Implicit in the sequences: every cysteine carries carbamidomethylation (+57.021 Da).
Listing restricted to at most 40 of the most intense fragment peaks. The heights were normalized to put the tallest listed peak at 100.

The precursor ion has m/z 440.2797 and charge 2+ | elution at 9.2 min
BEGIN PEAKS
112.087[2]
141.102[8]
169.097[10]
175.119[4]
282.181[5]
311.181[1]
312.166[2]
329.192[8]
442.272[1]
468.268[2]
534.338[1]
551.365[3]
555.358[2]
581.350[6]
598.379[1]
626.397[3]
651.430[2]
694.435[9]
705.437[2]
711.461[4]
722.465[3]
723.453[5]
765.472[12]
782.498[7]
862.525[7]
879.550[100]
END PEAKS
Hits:
1. APLLRPGR (70%)
Measured neutral mass: 878.545 Da
Assignments: y1 = 175.12; y3 = 329.19; y5 = 598.38; y6 = 711.46; b2 = 169.10; b3 = 282.18; b5 = 551.37; b7 = 705.44; y3-H2O = 311.18; y3-NH3 = 312.17; y4-NH3 = 468.27; y5-NH3 = 581.35; y6-NH3 = 694.44; b5-NH3 = 534.34; a2 = 141.10; precursor = 879.55; immonium R-NH3 = 112.09

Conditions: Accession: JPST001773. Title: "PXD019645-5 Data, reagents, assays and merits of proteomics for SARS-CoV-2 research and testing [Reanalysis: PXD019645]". The proteins underwent trypsin digestion. Measured on Orbitrap Fusion Lumos.